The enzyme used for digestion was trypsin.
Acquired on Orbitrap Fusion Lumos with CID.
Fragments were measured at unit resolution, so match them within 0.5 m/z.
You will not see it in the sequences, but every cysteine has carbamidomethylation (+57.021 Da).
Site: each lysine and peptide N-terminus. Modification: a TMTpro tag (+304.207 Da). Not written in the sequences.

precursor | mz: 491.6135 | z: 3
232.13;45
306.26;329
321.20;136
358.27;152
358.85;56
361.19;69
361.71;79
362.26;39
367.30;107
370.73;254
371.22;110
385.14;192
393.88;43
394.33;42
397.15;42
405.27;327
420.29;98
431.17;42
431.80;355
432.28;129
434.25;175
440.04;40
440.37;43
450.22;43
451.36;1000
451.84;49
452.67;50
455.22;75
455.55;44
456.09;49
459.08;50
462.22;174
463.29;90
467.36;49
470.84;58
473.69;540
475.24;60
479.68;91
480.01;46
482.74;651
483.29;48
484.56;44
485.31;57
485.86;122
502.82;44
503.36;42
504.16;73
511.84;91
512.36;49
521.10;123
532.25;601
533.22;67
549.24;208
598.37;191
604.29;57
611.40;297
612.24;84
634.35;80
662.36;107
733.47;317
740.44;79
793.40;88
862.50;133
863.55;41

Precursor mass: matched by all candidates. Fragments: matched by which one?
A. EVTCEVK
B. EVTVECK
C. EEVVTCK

The answer is B. How many b and y ions match? 6 for A, 12 for B and 7 for C.

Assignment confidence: confident, 99%
Matched peaks:
306.26	y2(2+)
358.27	b4-18(2+)
367.30	b4(2+)
370.73	y3(2+)
420.29	y4(2+)
431.80	b5(2+)
434.25	b1
451.36	y1
470.84	y5(2+)
485.86	p-18(3+)
611.40	y2
612.24	y2+i
634.35	b3
733.47	b4
740.44	y3
862.50	b5
863.55	b5+i